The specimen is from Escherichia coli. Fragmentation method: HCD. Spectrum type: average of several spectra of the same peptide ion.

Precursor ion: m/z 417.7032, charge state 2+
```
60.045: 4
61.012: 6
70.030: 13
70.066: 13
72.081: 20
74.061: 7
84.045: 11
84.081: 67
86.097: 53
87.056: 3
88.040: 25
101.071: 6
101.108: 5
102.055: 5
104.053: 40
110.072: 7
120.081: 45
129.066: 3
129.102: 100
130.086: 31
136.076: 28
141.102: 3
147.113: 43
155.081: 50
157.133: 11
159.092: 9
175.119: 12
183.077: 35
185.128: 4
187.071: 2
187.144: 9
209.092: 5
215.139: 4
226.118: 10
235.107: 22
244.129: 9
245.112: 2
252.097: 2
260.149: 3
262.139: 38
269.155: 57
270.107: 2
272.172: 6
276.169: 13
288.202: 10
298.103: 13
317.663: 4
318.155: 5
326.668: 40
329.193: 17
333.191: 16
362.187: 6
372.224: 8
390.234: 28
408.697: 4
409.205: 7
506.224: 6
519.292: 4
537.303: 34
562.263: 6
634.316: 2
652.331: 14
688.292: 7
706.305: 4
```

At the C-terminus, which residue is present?
Lysine, symbol K.

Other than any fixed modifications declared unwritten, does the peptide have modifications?
Yes, the following: cyclisation to pyroglutamate on Q1 and deamidation on N3.

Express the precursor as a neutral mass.
(m/z − 1.00728) × 2 = 833.392 Da.

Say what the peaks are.
147.113 -> y1 +K; 262.139 -> y2 +D; 390.234 -> y3 +K; 537.303 -> y4 +F; 269.155 -> y4++; 652.331 -> y5 +N[Deamidated]; 326.668 -> y5++; 362.187 -> y6++ +A; 183.077 -> b2 +Q[Gln->pyro-Glu]A; 298.103 -> b3 +N[Deamidated]; 688.292 -> b6 +FKD; 129.102 -> y1-H2O; 130.086 -> y1-NH3; 244.129 -> y2-H2O; 245.112 -> y2-NH3; 372.224 -> y3-H2O; 519.292 -> y4-H2O; 260.149 -> y4-H2O++; 634.316 -> y5-H2O; 317.663 -> y5-H2O++; 318.155 -> y5-NH3++; 84.045 -> a1; 155.081 -> a2; 270.107 -> a3; 408.697 -> precursor-H2O++; 187.071 -> int(AN[Deamidated]); 276.169 -> int(FK); 506.224 -> int(N[Deamidated]FKD); 84.081 -> imm. K-NH3; 88.040 -> imm. D; 101.108 -> imm. K; 120.081 -> imm. F

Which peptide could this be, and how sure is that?
Q[Gln->pyro-Glu]AN[Deamidated]FKDK
Estimated confidence: 99%

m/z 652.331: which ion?
The ion y5 accounts for m/z 652.331: the last 5 residues (NFKDK), charge 1+.

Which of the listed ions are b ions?
b2, b3 and b6.